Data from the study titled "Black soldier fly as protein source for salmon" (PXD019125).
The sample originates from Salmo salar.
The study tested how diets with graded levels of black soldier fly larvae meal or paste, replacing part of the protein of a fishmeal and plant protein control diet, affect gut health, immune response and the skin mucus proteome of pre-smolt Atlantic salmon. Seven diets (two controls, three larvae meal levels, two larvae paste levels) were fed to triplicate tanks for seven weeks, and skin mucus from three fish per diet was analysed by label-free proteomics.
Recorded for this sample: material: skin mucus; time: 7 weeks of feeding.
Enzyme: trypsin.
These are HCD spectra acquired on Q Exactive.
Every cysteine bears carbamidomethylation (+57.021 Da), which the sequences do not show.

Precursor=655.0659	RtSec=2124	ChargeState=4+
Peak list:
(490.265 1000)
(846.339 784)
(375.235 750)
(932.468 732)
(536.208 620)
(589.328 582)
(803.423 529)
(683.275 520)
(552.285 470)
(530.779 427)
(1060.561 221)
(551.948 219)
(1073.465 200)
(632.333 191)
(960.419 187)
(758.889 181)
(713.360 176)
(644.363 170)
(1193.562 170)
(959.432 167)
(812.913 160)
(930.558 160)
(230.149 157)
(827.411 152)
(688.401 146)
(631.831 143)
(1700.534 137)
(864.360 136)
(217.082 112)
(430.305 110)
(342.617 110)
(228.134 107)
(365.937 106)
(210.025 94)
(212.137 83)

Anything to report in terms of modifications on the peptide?
No, nothing to report.

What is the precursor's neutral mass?
2616.234 Da, i.e. (m/z − 1.00728) × 4.

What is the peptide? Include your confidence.
ESEAHFYLNTYTTKEDVVDTVR
P(correct): 99%

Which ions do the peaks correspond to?
212.137	TK-H2O internal
217.082	b2
228.134	LN internal
230.149	TK internal
375.235	y3
490.265	y4
530.779	y9²⁺
536.208	b5-H2O
589.328	y5
631.831	y11²⁺
632.333	y11²⁺ isotope
683.275	b6-H2O
688.401	y6
713.360	y12²⁺
803.423	y7
846.339	b7-H2O
864.360	b7
932.468	y8
959.432	b8-H2O
1060.561	y9
1073.465	b9-H2O

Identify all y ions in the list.
y3, y4, y5, y6, y7, y8, y9, y11 and y12.

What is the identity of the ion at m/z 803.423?
Ion: y7. m/z: 803.423. Corresponds to the last 7 residues (DVVDTVR), charge 1+.

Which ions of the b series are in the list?
b2 and b7.